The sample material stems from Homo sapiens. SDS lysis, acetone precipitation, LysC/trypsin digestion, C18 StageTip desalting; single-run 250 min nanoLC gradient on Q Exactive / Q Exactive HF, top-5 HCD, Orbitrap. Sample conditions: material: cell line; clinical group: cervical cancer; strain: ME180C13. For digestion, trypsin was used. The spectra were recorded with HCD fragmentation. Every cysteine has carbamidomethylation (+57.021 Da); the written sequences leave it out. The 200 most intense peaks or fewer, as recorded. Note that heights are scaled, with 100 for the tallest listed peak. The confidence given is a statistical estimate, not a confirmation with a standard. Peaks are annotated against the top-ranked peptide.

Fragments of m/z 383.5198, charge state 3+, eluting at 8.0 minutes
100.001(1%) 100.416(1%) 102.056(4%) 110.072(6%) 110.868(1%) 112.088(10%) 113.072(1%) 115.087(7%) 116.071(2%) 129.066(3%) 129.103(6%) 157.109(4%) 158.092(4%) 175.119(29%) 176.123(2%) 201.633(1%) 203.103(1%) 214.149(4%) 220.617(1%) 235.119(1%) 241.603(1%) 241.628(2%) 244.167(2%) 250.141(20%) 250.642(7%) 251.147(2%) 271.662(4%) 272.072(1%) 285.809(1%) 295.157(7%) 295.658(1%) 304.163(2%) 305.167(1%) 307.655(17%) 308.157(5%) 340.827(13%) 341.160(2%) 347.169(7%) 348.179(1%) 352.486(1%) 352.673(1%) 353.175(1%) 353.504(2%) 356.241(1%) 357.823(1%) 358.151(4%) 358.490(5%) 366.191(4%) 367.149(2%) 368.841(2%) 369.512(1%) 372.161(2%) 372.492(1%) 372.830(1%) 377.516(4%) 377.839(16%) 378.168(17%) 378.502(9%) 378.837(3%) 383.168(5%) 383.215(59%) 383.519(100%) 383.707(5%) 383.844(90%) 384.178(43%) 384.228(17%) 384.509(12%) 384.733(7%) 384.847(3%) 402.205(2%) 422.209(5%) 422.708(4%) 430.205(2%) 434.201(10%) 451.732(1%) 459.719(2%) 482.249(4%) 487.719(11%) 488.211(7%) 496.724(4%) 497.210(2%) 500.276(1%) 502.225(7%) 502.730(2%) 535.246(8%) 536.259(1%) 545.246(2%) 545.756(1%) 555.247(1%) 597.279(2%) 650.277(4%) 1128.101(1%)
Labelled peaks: R-NH3 immonium = 112.09; b2^2 = 157.11; y1-NH3 = 158.09; y1 = 175.12; y1 isotope = 176.12; b4-NH3^2 = 241.63; b4^2 = 250.14; b4^2 isotope = 250.64; b5^2 = 307.66; b5^2 isotope = 308.16; y3 = 347.17; parent-H2O^3 = 377.52; parent^3 = 383.52; b8^2 = 430.21; y4 = 434.20; b4-NH3 = 482.25; b9^2 = 487.72; y9-NH3^2 = 488.21; y9^2 = 496.72; y5 = 535.25; b5-NH3 = 597.28; y6 = 650.28
Call: RRADDTSGDR (0.99)
Modified residues: none | Chemical formula: C42H73N19O19 | Calculated mass: 1147.5330 Da | Matched intensity: 38% | Source protein: GPALPP motifs-containing protein 1 (GPALPP1, Q8IXQ4) | Organism: Homo sapiens | Order not fixed by the main ion series: A3-D4